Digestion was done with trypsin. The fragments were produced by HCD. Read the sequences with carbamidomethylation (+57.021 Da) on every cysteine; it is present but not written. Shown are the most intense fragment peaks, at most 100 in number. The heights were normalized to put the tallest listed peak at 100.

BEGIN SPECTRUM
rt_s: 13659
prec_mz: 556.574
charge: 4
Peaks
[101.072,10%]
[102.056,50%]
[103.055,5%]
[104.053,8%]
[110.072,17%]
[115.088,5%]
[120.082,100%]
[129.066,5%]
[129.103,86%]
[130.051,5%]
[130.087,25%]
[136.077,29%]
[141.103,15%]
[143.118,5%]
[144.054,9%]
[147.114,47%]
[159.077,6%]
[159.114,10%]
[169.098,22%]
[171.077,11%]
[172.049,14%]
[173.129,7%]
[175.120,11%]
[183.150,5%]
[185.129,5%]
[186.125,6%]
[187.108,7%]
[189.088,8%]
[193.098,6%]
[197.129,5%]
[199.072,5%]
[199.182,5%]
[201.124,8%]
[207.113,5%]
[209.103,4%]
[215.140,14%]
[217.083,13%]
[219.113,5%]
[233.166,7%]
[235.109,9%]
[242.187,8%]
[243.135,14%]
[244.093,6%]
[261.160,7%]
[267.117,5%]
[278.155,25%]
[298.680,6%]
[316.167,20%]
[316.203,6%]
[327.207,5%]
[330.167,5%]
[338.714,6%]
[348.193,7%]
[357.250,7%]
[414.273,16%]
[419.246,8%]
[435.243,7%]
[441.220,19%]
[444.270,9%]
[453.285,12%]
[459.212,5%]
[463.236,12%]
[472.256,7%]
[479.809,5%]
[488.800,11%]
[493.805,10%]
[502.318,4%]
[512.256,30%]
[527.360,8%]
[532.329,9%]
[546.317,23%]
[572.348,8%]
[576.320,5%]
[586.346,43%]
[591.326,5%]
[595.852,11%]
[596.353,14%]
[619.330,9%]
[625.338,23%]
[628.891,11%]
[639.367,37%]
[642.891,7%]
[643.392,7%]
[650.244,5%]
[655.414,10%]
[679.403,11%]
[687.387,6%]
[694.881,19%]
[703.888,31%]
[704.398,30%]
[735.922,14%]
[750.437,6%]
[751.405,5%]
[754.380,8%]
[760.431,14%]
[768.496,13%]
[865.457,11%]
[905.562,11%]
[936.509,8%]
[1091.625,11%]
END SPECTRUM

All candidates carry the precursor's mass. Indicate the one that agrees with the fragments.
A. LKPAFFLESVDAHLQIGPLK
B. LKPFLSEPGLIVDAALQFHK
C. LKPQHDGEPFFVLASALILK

Chosen: A (LKPAFFLESVDAHLQIGPLK).

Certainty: 99%
Peak assignments:
  120.082 F immonium
  129.103 y1-H2O
  102.056 E immonium
  147.114 y1
  639.367 y12 2+
  703.888 y13 2+
  130.087 y1-NH3
  546.317 y10 2+
  316.167 internal-PAF
  694.881 y13-H2O 2+
  110.072 H immonium
  414.273 y4
  596.353 y11 2+ 13C
  760.431 y14 2+
  768.496 y7
  463.236 internal-PAFF
  453.285 y8 2+
  488.800 y9 2+
  905.562 y8
  1091.625 y10
  595.852 y11 2+
  101.072 Q immonium
  655.414 y6
  527.360 y5
  242.187 b2
  357.250 y3
  687.387 b6-NH3
  576.320 internal-PAFFL
  330.167 internal-LES
  197.129 b4-NH3 2+